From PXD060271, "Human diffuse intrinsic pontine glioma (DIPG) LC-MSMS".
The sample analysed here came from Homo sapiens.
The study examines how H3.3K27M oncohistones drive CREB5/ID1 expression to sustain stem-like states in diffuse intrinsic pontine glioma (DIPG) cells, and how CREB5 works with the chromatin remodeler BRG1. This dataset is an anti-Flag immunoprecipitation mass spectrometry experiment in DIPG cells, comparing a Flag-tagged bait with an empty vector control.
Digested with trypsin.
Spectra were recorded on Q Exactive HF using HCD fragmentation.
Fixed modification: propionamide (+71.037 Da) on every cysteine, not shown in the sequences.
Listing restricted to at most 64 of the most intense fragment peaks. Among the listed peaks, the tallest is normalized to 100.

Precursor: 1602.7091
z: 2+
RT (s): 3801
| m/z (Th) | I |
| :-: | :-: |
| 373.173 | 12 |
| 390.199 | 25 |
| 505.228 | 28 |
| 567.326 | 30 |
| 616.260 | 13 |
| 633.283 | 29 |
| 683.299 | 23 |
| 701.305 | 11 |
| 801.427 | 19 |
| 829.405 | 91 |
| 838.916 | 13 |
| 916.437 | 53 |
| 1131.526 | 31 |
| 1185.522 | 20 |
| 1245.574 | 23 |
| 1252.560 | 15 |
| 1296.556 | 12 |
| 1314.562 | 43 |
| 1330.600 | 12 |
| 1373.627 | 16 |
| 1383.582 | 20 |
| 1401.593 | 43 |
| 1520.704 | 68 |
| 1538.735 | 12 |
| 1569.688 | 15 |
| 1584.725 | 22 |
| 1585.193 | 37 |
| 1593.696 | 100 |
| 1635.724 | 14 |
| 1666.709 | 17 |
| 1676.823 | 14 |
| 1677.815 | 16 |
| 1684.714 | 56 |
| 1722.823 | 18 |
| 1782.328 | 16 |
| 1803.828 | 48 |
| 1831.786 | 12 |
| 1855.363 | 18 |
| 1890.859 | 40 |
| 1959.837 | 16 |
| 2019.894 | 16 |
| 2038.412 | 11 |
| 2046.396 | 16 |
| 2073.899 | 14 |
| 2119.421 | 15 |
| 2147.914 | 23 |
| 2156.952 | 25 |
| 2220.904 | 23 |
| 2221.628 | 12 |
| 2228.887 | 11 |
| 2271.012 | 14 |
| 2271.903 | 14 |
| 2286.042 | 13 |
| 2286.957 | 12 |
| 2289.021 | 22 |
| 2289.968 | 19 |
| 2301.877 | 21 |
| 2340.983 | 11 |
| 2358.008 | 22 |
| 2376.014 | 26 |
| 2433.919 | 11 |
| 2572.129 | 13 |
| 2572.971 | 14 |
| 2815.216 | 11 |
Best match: EGETQGVAFEHESPADFQNSQSPVQDQDK
Confidence in the match: near certain
Other possibilities: none found
PTMs: none | Chemical formula: C134H198N38O54 | Calculated mass: 3203.3916 Da | Precursor mass error: +3.8 ppm | Share of listed intensity explained: 68% | Cleavages seen: 16 of 28 | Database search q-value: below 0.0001 | Protein: RNA-binding protein 6 (RBM6, P78332) | Residues the ladder does not order: E1-Q5, G6-V7, A8-E10, P14-A15, S20-Q21, P23-V24, Q27-K29
Ion assignments: 390.199 = y(3) | 505.228 = y(4) | 633.283 = y(5) | 829.405 = y(7) | 916.437 = y(8) | 1131.526 = y(10) | 1245.574 = y(11) | 1373.627 = y(12) | 1520.704 = y(13) | 1635.724 = y(14) | 1803.828 = y(16) | 1890.859 = y(17) | 2019.894 = y(18) | 2156.952 = y(19) | 1252.560 = y(22)²⁺ | 1330.600 = y(24)²⁺ | 701.305 = b(7) | 1185.522 = b(11) | 1314.562 = b(12) | 1401.593 = b(13) | 1569.688 = b(15) | 1684.714 = b(16) | 1831.786 = b(17) | 1959.837 = b(18) | 2073.899 = b(19) | 2376.014 = b(22) | 2572.129 = b(24) | 2815.216 = b(26) | 373.173 = y(3)-NH3 | 616.260 = y(5)-NH3 | 683.299 = b(7)-H2O | 1296.556 = b(12)-H2O | 1383.582 = b(13)-H2O | 1666.709 = b(16)-H2O | 2358.008 = b(22)-H2O | 1593.696 = prec-H2O²⁺